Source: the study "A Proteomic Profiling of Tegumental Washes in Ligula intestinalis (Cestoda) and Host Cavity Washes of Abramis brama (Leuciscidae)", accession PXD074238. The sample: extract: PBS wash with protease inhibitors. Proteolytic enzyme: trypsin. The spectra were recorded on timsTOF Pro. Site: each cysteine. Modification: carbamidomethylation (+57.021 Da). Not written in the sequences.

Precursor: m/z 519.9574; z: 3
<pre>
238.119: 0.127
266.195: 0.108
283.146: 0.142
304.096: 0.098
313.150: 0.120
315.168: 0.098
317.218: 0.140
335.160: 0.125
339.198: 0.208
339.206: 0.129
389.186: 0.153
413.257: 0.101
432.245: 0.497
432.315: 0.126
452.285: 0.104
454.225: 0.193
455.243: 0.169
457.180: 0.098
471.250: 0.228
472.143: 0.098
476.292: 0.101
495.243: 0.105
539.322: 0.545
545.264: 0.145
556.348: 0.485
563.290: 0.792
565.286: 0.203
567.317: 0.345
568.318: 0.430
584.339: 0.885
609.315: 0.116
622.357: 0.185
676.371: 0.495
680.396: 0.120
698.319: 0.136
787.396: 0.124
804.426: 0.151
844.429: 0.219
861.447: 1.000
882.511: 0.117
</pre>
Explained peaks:
- y3, 317.218
- y4, 432.245
- y5, 563.290
- y6, 676.371
- y7, 804.426
- y8, 861.447
- b5, 584.339
- b8, 882.511
- y7-NH3, 787.396
- y8-NH3, 844.429
- b4-NH3, 454.225
- b5-NH3, 567.317
- b6-NH3, 680.396
- a5, 556.348
- internal MN(deam)G, 304.096
Match: KIDNIIGQLMN(deam)GLK (very high, 99%)
Monoisotopic mass: 1556.8596 Da | Precursor mass error: -5.9 ppm | Matched intensity: 58% | Cleavages seen: 7 of 13 | Measured neutral mass: 1556.850 Da | Residues whose order the peaks leave open: K1-I5, G12-K14